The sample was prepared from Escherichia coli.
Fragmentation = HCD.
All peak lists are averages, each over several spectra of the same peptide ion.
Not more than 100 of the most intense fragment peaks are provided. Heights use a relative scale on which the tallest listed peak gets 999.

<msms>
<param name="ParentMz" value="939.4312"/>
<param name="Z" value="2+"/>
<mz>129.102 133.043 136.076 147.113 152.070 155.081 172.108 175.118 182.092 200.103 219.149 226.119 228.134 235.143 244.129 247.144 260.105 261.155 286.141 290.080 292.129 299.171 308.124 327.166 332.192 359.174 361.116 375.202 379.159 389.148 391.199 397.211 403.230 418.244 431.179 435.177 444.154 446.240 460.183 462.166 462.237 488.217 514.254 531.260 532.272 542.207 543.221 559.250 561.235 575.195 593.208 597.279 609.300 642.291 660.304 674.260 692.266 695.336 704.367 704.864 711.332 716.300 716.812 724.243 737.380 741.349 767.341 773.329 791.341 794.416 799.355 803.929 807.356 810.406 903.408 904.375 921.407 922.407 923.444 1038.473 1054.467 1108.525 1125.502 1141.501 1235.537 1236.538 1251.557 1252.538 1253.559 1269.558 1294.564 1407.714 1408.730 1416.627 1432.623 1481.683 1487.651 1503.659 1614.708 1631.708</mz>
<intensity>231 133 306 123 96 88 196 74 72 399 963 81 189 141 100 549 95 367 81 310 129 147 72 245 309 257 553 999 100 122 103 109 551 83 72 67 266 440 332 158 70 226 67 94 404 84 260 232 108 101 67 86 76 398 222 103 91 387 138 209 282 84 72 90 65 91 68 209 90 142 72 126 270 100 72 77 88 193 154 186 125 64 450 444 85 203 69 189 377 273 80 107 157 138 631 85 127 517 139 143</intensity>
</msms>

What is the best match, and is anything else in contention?
FVQAYQSDE[+15.9949]VYEAANK
Confidence in the match: 99%

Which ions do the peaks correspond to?
147.113 = y(1) +K; 261.155 = y(2) +N; 332.192 = y(3) +A; 403.230 = y(4) +A; 532.272 = y(5) +E; 695.336 = y(6) +Y; 1054.467 = y(9) +DE[+15.9949]V; 1141.501 = y(10) +S; 1269.558 = y(11) +Q; 1432.623 = y(12) +Y; 716.812 = y(12)++; 1503.659 = y(13) +A; 1631.708 = y(14) +Q; 247.144 = b(2) +FV; 375.202 = b(3) +Q; 446.240 = b(4) +A; 609.300 = b(5) +Y; 129.102 = y(1)-H2O; 244.129 = y(2)-NH3; 1251.557 = y(11)-H2O; 1252.538 = y(11)-NH3; 921.407 = b(8)-H2O; 219.149 = a(2); 418.244 = a(4); 172.108 = int(QA-CO); 200.103 = int(QA); 228.134 = int(VQ); 292.129 = int(YQ); 299.171 = int(VQA); 379.159 = int(YQS); 462.237 = int(VQAY); 136.076 = imm(Y)